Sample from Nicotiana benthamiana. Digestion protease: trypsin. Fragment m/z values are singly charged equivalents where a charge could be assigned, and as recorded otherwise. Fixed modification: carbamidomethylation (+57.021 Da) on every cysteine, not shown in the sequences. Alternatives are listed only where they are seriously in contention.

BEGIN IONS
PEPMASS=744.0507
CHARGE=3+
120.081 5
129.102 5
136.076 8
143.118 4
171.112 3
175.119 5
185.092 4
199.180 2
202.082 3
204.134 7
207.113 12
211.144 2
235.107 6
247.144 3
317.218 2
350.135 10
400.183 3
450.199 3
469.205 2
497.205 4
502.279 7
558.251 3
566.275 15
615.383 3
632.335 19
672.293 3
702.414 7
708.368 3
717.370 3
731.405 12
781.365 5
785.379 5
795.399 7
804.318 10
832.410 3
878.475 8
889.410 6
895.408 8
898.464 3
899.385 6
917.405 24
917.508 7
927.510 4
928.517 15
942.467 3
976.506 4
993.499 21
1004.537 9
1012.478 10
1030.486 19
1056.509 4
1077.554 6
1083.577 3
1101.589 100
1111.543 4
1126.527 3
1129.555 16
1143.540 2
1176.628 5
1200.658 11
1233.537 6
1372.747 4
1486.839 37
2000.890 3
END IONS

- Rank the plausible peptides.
  #1 EKEECQLLVPSSQSANIIGK (secure)

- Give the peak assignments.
  y2 204.13 | y3 317.22 | y6 615.38 | y7 702.41 | y9 917.51 | y10 1004.54 | y11 1101.59 | y12 1200.66 | b6 804.32 | b7 917.41 | b8 1030.49 | b9 1129.56 | y1-H2O 129.10 | y11-H2O 1083.58 | b3-H2O++ 185.09 | b7-H2O 899.39 | b7-H2O++ 450.20 | b8-H2O 1012.48 | b9-H2O 1111.54 | a7 889.41 | IG-CO internal 143.12 | IG internal 171.11 | PSSQ internal 400.18 | PSSQSA internal 558.25

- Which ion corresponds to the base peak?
  m/z 1101.589 represents y11, namely the last 11 residues (PSSQSANIIGK), charge 1+.